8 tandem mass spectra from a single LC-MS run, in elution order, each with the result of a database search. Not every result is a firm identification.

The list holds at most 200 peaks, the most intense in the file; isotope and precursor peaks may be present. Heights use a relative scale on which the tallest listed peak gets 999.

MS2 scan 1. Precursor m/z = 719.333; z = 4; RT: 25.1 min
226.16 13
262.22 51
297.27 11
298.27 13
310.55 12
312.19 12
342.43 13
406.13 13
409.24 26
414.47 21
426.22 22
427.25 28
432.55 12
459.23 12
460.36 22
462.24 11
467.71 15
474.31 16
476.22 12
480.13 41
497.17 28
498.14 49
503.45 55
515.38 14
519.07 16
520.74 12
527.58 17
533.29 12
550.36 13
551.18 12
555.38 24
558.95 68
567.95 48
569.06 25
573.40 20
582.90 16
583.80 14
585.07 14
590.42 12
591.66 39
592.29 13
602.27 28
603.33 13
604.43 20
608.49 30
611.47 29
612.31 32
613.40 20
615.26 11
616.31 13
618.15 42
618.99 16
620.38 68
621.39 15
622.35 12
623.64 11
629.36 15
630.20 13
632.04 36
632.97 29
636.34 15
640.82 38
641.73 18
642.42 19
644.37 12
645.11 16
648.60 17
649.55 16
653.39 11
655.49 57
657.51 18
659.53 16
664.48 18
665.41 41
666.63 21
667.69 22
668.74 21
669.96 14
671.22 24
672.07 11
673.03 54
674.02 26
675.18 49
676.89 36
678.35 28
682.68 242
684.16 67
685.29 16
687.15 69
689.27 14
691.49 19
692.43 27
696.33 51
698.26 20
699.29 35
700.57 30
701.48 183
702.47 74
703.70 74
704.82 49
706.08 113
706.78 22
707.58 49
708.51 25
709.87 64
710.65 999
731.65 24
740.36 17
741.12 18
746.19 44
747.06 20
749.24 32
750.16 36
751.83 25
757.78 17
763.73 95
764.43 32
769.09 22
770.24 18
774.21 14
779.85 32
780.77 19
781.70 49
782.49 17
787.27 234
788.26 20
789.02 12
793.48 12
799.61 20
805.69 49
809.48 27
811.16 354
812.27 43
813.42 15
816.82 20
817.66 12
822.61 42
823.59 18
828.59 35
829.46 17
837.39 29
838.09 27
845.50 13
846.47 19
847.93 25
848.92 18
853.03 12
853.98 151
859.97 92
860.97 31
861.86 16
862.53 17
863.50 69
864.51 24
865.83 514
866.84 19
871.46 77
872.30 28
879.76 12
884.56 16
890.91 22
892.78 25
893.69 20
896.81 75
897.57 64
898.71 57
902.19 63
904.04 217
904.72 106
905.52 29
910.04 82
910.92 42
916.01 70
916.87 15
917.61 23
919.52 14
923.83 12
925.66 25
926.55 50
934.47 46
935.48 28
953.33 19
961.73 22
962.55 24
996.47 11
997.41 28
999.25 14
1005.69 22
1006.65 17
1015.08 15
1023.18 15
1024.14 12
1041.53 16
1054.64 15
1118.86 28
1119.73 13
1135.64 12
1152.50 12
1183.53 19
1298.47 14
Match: no peptide assigned

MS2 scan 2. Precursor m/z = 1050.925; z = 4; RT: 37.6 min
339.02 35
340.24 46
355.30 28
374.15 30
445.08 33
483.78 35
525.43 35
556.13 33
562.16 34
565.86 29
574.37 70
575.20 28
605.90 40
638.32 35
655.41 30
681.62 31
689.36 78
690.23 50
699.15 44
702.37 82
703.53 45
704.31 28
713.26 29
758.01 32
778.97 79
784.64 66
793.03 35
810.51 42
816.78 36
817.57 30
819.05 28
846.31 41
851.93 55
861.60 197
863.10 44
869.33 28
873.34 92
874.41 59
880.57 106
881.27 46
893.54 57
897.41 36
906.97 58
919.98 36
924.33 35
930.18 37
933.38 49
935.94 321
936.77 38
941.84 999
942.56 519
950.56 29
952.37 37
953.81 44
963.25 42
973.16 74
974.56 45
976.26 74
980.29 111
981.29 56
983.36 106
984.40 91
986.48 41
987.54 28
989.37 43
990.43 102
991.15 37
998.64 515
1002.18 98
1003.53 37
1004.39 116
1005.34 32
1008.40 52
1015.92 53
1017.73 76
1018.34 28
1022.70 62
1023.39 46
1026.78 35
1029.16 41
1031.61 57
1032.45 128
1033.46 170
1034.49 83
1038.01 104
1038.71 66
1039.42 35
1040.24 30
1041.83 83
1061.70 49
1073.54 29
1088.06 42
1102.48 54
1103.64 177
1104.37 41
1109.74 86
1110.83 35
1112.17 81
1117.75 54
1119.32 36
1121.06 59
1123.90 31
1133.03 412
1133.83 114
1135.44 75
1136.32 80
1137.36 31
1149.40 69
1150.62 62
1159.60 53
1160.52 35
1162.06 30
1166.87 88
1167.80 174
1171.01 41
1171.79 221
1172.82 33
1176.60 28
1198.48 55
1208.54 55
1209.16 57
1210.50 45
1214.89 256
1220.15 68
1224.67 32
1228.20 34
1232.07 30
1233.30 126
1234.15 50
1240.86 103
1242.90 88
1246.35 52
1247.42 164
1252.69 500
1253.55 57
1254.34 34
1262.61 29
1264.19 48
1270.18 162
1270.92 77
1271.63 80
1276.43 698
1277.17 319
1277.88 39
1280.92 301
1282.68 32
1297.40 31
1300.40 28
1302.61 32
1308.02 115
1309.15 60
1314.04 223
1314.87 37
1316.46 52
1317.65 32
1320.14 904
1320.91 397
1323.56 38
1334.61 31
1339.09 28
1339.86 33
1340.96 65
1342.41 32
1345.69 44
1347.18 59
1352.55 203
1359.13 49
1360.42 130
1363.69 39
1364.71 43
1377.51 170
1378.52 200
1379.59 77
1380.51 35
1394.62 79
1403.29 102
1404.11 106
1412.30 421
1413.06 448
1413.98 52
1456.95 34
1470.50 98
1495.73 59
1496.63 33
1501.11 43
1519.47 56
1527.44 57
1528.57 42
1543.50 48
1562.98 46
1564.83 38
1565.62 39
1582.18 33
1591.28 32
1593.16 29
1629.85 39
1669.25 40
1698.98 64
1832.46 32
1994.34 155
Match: NQMADEDSKENDPSSSNQQEEDHGSTEHAEGNPEDVDK via the M+1 peak
P(correct): 75%
Alternatives: N(+0.98)QMADEDSKENDPSSSNQQEEDHGSTEHAEGNPEDVDK (prob. 5%); another sequence or form (prob. 20%)
Peak labels for the leading candidate:
374.15	b_3
702.37	y_6
703.53	y_6 iso1
861.60	y_16(2+)
873.34	y_8 or b_8-H2O
880.57	y_24(3+)
941.84	y_26(3+)
983.36	y_18(2+)
1073.54	y_10
1109.74	b_30(3+) or b_20-NH3(2+)
1112.17	y_20(2+)
1133.03	y_31(3+)
1166.87	b_32(3+) or y_21-H2O(2+)
1210.50	y_11
1233.30	y_22(2+)
1252.69	y_34(3+)
1262.61	b_11
1276.43	y_23(2+) or y_35(3+)
1280.92	b_35(3+)
1320.14	y_24(2+) or y_36(3+)
1360.42	b_12-NH3
1377.51	b_12
1403.29	y_26-H2O(2+)
1412.30	y_26(2+)

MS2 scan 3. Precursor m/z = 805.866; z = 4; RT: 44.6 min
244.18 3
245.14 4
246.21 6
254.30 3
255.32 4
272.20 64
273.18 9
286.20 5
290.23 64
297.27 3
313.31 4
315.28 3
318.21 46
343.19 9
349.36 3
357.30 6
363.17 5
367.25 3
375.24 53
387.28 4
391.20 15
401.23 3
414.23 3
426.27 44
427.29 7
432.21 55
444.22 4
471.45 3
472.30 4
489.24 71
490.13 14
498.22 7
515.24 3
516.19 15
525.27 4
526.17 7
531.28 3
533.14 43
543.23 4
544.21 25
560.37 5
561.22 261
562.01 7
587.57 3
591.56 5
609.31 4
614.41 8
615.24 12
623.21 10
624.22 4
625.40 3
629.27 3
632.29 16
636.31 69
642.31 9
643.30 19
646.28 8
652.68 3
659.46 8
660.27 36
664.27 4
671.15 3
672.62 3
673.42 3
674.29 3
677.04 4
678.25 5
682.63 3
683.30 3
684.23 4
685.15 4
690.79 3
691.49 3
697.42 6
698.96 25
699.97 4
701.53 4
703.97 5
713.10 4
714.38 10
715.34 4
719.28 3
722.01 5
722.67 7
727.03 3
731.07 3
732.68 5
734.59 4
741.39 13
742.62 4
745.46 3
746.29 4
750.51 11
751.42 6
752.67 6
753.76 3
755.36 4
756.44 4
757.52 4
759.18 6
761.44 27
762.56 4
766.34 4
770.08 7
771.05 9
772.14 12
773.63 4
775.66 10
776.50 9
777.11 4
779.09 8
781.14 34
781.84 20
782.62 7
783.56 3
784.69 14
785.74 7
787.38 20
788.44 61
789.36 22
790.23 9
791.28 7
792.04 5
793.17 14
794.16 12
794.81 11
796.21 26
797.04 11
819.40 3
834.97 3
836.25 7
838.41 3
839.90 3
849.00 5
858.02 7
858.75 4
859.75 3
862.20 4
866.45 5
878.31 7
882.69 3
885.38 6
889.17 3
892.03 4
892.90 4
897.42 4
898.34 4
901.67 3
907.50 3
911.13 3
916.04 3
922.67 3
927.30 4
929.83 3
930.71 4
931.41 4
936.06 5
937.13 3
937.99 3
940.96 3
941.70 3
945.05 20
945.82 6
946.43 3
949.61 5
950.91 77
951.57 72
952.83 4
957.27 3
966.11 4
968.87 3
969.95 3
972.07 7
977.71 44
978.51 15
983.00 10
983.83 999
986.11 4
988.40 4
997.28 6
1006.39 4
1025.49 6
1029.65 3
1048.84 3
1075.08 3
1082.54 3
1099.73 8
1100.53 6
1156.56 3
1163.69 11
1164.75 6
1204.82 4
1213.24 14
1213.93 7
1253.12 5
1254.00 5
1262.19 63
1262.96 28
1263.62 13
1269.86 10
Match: not identified

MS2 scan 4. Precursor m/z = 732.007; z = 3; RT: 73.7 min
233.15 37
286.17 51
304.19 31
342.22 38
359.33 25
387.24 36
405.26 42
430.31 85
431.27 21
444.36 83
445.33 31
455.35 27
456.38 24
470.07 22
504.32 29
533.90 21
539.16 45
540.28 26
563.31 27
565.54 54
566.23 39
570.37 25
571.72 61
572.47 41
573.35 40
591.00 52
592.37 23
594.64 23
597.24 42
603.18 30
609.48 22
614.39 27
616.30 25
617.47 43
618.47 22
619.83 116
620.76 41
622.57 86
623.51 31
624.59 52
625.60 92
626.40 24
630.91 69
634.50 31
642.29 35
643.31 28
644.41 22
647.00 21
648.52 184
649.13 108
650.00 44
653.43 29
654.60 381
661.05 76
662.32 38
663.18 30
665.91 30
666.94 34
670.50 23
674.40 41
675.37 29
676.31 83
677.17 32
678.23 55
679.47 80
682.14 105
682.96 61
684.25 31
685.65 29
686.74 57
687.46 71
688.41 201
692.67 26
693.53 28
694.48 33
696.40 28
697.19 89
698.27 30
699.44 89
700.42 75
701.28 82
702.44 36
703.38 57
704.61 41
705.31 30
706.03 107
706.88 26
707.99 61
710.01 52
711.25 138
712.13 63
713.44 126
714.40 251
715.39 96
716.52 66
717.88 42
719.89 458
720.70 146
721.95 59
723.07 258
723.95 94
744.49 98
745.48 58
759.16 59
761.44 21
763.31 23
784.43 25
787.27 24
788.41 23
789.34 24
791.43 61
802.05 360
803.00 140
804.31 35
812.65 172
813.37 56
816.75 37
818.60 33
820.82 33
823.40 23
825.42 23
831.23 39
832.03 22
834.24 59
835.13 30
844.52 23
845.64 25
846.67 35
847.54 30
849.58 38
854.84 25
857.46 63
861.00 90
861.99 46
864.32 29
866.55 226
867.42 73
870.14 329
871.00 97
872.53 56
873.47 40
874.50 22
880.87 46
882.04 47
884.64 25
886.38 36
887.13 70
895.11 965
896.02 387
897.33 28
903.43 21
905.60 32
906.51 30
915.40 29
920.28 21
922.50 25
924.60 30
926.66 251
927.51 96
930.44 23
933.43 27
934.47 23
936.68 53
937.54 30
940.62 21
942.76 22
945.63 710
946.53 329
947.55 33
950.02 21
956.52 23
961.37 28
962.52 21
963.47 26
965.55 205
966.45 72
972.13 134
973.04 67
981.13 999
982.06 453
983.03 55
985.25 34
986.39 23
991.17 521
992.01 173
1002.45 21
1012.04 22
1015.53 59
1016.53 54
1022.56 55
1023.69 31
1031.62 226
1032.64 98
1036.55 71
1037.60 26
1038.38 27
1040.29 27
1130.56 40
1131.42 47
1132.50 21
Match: MTATGEDDETPVDDVISNKR via the M+1 peak
P(correct): 99%
Alternatives: none
Peak labels:
233.15	b_2
304.19	b_3
405.26	b_4
504.32	y_4
622.57	y_11(2+)
654.60	y_18(3+)
682.14	b_13(2+) or y_19-H2O(3+)
688.41	b_7-H2O or y_19(3+)
699.44	y_6-NH3
744.49	y_13(2+)
802.05	y_14(2+)
866.55	y_15(2+)
895.11	y_16(2+)
945.63	y_17(2+)
972.13	y_18-H2O(2+)
981.13	y_18(2+)
1031.62	y_19(2+)

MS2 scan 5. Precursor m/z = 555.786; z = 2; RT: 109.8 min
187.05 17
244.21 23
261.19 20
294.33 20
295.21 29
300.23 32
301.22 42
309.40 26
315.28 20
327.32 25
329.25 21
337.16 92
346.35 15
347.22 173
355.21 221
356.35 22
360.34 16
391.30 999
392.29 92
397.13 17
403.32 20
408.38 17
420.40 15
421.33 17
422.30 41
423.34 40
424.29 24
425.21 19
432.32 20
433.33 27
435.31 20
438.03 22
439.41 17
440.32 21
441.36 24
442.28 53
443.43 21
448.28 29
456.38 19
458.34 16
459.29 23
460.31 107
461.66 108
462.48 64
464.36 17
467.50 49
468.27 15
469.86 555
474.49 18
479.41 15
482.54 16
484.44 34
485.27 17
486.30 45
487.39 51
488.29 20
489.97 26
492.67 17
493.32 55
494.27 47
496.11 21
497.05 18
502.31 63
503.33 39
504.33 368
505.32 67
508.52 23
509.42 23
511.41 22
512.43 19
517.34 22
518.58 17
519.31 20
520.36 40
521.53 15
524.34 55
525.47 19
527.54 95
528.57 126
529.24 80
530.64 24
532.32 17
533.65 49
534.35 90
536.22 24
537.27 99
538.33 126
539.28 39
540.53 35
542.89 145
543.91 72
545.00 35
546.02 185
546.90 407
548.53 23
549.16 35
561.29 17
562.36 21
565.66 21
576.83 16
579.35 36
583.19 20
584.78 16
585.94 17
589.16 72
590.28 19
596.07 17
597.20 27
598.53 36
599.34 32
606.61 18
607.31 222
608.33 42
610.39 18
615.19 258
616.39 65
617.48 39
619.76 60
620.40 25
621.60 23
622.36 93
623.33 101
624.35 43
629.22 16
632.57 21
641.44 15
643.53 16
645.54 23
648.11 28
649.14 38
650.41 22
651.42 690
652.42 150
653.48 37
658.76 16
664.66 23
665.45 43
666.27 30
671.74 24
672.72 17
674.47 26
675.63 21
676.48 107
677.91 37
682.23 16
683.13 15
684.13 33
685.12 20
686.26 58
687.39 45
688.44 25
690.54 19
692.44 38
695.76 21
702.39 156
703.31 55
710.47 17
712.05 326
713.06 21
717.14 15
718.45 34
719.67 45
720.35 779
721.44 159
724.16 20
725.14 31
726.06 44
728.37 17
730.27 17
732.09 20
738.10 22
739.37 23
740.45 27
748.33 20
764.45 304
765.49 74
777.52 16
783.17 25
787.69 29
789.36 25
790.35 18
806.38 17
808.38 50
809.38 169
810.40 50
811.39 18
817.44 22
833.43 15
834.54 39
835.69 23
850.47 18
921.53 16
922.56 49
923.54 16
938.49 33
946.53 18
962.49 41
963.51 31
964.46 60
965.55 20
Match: no confident match

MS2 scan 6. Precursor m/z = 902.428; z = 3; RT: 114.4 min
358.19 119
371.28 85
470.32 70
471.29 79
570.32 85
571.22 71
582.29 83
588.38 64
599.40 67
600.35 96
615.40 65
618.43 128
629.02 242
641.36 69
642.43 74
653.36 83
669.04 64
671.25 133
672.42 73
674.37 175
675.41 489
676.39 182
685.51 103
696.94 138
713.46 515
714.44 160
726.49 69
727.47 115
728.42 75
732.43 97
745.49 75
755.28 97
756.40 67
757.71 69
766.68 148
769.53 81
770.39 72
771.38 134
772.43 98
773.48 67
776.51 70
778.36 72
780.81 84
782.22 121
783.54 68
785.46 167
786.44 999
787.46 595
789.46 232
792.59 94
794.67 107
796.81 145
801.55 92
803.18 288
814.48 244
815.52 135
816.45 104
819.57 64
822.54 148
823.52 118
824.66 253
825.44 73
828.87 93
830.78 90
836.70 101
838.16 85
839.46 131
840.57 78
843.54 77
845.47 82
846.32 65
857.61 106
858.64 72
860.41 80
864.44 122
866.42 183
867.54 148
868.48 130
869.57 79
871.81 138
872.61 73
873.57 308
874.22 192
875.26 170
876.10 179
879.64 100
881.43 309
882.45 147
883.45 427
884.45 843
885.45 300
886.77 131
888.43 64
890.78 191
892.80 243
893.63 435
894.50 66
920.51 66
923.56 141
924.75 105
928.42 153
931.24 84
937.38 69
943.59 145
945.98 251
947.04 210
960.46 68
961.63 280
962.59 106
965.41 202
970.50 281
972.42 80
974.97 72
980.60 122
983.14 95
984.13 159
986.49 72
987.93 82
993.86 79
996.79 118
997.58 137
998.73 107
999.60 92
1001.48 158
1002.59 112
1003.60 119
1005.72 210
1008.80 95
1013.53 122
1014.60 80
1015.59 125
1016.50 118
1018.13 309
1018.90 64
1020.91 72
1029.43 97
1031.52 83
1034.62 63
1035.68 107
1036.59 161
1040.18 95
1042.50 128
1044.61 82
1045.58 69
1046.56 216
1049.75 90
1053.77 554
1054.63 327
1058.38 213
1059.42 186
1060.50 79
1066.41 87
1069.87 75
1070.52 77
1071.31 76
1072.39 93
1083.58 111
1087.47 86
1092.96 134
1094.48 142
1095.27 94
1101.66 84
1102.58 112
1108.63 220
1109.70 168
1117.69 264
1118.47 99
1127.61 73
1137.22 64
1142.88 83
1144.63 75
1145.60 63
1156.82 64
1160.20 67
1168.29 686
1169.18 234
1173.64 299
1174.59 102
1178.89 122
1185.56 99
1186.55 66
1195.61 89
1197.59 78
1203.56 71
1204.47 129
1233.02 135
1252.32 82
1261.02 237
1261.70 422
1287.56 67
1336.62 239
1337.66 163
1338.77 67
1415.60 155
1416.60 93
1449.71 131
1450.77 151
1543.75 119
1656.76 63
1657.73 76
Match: SPGETQALDYH(+57.02)LYDDETPLSQLR
P(correct): 50%
Alternatives: SPGETQALD(+57.02)YHLYDDETPLSQLR (prob. 25%); another sequence or form (prob. 25%)
Localization is not certain.
Peak labels for the leading candidate:
371.28	b_4
582.29	b_6-H2O
599.40	y_5-NH3
600.35	b_6
629.02	b_11(2+)
653.36	b_7-H2O
669.04	y_11(2+)
671.25	b_7
672.42	b_7 iso1
685.51	b_12(2+)
713.46	y_6
714.44	y_6 iso1
814.48	y_7
815.52	y_7 iso1
822.54	y_13(2+)
824.66	b_14(2+)
943.59	y_8
961.63	y_15(2+)
1018.13	y_16(2+)
1053.77	y_17(2+)
1058.38	y_9
1117.69	y_18(2+)
1168.29	y_19(2+)
1173.64	y_10
1174.59	y_10 iso1
1336.62	y_11
1337.66	y_11 iso1
1449.71	y_12

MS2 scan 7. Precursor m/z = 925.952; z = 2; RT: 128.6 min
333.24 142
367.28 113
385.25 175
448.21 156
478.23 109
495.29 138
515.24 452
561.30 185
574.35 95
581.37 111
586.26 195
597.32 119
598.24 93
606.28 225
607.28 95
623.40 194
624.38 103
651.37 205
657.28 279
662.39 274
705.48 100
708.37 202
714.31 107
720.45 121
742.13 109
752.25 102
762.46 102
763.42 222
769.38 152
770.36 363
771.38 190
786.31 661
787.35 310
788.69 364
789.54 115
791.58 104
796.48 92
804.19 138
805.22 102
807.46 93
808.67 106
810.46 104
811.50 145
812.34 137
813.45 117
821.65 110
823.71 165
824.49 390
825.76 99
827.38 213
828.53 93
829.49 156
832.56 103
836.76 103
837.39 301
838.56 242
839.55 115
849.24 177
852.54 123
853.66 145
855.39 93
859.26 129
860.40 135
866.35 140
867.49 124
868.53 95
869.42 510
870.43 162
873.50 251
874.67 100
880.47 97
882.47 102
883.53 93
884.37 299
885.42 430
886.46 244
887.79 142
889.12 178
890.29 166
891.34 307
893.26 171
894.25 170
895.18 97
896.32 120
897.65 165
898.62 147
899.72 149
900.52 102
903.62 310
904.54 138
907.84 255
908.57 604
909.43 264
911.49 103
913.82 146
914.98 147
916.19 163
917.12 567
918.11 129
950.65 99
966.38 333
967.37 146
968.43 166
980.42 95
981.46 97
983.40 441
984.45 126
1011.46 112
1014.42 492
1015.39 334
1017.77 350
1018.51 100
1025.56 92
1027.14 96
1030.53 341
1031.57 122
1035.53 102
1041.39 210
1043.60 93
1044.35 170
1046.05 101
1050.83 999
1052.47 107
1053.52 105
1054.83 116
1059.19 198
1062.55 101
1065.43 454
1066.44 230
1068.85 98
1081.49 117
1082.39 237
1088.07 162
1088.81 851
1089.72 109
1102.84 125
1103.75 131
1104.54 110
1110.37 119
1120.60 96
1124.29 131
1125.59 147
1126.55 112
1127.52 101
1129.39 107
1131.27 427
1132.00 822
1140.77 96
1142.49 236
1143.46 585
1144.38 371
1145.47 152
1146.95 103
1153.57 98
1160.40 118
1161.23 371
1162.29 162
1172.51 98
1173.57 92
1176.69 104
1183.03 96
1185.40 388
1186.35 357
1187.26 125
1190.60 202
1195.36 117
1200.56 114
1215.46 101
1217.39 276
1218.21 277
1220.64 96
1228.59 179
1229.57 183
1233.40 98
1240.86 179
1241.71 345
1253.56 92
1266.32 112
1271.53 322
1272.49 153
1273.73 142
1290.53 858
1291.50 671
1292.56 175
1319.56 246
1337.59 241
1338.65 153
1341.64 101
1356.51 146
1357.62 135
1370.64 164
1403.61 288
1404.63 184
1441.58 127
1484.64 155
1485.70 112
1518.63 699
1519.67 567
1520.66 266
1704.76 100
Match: (+57.02)-FKDIFEEVYQQGYK
P(correct): 85%
Alternatives: another sequence or form (prob. 15%)
Peak labels:
448.21	b_3
495.29	y_4
561.30	b_4
708.37	b_5
786.31	y_6
787.35	y_6 iso1
837.39	b_6
885.42	y_7
886.46	y_7 iso1
917.12	precursor-H2O(2+)
966.38	b_7
967.37	b_7 iso1
1014.42	y_8
1015.39	y_8 iso1
1065.43	b_8
1066.44	b_8 iso1
1143.46	y_9
1144.38	y_9 iso1
1228.59	b_9
1290.53	y_10
1291.50	y_10 iso1
1356.51	b_10
1357.62	b_10 iso1
1403.61	y_11
1404.63	y_11 iso1
1484.64	b_11
1485.70	b_11 iso1
1518.63	y_12
1519.67	y_12 iso1
1704.76	b_13

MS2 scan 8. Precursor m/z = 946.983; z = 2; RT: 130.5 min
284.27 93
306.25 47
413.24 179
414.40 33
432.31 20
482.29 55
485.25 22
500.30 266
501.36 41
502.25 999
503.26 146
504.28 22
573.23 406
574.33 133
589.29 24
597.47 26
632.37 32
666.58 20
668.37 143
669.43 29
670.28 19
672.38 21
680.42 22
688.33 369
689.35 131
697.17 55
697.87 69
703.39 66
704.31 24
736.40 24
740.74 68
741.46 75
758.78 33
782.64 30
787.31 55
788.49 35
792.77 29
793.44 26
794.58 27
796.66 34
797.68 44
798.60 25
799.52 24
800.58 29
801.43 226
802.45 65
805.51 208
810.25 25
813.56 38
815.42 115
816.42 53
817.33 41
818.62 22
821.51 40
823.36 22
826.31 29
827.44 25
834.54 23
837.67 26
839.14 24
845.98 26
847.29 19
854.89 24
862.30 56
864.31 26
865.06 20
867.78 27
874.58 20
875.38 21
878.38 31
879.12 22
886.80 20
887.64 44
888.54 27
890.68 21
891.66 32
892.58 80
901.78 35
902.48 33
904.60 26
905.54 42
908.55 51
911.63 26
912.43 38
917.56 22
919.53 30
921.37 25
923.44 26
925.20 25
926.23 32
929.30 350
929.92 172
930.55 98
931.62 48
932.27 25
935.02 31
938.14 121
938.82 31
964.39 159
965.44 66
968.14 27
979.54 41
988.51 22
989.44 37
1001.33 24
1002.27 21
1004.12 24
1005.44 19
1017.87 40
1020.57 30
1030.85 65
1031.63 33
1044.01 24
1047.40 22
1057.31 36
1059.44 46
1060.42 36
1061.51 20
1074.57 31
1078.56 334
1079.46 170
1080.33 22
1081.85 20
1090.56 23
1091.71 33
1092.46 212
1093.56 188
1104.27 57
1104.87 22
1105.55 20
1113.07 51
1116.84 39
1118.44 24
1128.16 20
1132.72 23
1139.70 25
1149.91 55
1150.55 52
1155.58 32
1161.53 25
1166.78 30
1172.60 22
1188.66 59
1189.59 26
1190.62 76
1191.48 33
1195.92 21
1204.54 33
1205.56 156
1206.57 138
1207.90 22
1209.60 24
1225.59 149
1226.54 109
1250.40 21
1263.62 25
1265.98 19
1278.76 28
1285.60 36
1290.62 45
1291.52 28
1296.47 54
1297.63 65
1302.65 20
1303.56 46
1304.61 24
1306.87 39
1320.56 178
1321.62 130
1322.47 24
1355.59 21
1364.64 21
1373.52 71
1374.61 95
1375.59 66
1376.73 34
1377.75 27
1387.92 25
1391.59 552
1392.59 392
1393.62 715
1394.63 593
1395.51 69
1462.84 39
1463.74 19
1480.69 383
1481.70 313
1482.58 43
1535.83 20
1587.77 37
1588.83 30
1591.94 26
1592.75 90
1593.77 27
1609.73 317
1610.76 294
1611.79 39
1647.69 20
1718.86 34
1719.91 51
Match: (+57.02)-IIESPAFNYLDAPVMR
P(correct): 90%
Alternatives: none
Peak labels:
284.27	b_2
413.24	b_3
414.40	b_3 iso1
482.29	b_4-H2O
485.25	y_4-NH3
500.30	b_4
501.36	b_4 iso1
502.25	y_4
503.26	y_4 iso1
573.23	y_5
574.33	y_5 iso1
668.37	b_6
669.43	b_6 iso1
688.33	y_6
689.35	y_6 iso1
801.43	y_7
802.45	y_7 iso1
805.51	y_14(2+)
815.42	b_7
816.42	b_7 iso1
912.43	b_8-NH3
929.30	b_8
938.14	precursor-H2O(2+)
964.39	y_8
965.44	y_8 iso1
1074.57	b_9-H2O
1078.56	y_9
1079.46	y_9 iso1
1092.46	b_9
1205.56	b_10
1206.57	b_10 iso1
1225.59	y_10
1226.54	y_10 iso1
1302.65	b_11-H2O
1303.56	b_11-NH3
1304.61	b_11-NH3 iso1
1320.56	b_11
1321.62	b_11 iso1
1374.61	b_12-NH3
1391.59	b_12
1392.59	b_12 iso1
1393.62	y_12
1394.63	y_12 iso1
1480.69	y_13
1481.70	y_13 iso1
1587.77	b_14
1588.83	b_14 iso1
1592.75	y_14-NH3
1593.77	y_14-NH3 iso1
1609.73	y_14
1610.76	y_14 iso1
1718.86	b_15

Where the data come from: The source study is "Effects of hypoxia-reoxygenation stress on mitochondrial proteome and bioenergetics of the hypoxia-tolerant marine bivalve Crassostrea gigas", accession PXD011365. The origin of the sample is Magallana gigas. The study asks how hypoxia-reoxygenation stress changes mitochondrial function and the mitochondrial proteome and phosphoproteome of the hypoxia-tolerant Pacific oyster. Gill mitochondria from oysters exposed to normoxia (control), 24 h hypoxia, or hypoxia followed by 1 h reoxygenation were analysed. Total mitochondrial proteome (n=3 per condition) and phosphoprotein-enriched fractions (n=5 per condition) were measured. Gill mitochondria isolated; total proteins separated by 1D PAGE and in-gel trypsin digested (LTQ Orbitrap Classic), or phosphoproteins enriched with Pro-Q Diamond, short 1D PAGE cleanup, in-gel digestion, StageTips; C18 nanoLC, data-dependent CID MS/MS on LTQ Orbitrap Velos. Experimental condition: material: gill mitochondria; extract: phosphoprotein-enriched mitochondrial proteins. The proteins had been digested by trypsin. Fragmentation was done with CID. The fragment scans are low resolution (about ±0.5 m/z).